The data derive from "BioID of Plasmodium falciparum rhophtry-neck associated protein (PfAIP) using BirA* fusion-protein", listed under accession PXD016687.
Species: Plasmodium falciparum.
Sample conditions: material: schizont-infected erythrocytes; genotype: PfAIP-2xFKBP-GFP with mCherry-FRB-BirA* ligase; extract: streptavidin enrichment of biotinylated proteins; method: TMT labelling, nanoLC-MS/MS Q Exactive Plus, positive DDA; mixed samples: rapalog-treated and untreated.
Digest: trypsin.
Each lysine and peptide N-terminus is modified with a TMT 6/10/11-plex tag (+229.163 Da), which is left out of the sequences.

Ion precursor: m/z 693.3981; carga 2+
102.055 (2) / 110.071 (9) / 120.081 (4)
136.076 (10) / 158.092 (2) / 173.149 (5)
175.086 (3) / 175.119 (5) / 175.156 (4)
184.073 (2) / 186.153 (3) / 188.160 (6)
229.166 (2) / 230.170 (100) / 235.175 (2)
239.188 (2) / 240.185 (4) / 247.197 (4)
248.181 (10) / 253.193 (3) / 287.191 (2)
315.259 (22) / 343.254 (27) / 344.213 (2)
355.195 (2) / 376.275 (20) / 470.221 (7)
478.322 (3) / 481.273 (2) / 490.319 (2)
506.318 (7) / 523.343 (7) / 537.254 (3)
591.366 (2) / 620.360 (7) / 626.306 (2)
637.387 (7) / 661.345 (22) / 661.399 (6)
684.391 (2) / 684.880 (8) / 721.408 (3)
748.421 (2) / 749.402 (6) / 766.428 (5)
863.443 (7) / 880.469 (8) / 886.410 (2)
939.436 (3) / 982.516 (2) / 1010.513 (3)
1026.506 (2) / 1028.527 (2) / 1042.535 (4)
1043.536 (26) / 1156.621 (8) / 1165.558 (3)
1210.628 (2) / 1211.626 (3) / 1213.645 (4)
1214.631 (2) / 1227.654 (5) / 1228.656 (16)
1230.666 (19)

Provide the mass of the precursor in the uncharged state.
It is 1384.782 Da, since (m/z − 1.00728) × 2 gives that value.

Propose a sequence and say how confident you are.
LYNENFK
Probability correct: 0.99

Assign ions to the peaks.
| m/z | ion |
|---|---|
| 376.275 | y1 |
| 523.343 | y2 |
| 637.387 | y3 |
| 766.428 | y4 |
| 880.469 | y5 |
| 1043.536 | y6 |
| 343.254 | b1 |
| 506.318 | b2 |
| 620.360 | b3 |
| 749.402 | b4 |
| 863.443 | b5 |
| 1010.513 | b6 |
| 748.421 | y4-H2O |
| 1026.506 | y6-NH3 |
| 315.259 | a1 |
| 478.322 | a2 |
| 721.408 | a4 |
| 982.516 | a6 |
| 684.391 | prec-H2O++ |
| 684.880 | prec-NH3++ |
| 102.055 | immonium E |
| 120.081 | immonium F |
| 136.076 | immonium Y |
| 230.170 | whole tag |

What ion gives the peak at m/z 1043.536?
m/z 1043.536 represents y6, namely the last 6 residues (YNENFK), charge 1+.

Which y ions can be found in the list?
y1, y2, y3, y4, y5 and y6.

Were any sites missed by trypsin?
It has none.